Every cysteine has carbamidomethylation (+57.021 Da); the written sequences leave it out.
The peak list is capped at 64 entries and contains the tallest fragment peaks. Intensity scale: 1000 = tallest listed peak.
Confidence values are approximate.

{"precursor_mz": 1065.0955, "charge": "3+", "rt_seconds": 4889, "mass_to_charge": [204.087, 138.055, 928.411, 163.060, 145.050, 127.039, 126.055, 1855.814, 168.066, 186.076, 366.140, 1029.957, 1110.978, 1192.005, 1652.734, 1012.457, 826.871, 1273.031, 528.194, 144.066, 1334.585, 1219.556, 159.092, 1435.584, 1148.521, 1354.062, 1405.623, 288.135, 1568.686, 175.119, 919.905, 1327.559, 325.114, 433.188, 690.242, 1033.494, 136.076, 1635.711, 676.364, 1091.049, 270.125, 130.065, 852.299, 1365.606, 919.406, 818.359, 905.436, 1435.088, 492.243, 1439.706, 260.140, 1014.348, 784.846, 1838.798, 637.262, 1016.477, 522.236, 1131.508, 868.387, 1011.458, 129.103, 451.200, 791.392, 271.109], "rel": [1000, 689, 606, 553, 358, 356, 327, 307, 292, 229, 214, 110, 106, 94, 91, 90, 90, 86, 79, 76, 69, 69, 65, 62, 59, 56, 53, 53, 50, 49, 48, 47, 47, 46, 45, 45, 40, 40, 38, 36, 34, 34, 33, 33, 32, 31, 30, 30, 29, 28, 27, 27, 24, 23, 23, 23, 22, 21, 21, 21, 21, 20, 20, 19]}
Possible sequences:
1) WTYADADQNDALN[Glycan:HexNAc2Hex7]R 0.90
Formula: C128H197N23O71
Mass error: +4.2 ppm
Share of listed intensity explained: 61%
Bond coverage: 5 of 13
Precursor neutral mass: 3192.265 Da
Residues the ladder does not order: W1-T2, A6-N13
Peak annotations:
175.119	y1 +R
1016.477	y9
1131.508	y10 +D
1365.606	y12 +YA
288.135	b2 +WT
451.200	b3 +Y
522.236	b4 +A
637.262	b5 +D
928.411	y8-NH3
270.125	b2-H2O
433.188	b3-H2O
260.140	a2
138.055	ox HexNAc fragment
144.066	ox HexNAc fragment
168.066	ox HexNAc-2H2O
186.076	ox HexNAc-H2O
204.087	ox HexNAc
366.140	ox HexHexNAc
528.194	ox Hex2HexNAc
826.871	Y0++
1029.957	Y2++
1110.978	Y3++
1192.005	Y4++
1273.031	Y5++
1652.734	Y0
1855.814	Y1
136.076	Imm-Y
159.092	Imm-W

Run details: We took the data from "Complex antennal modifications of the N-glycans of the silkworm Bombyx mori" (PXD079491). Species sampled: Bombyx mori. Experimental condition: extract: HILIC glycopeptide enrichment, trypsin in-solution digest. Peptides were produced with trypsin as the protease. Instrument: Q Exactive HF; fragmentation: HCD.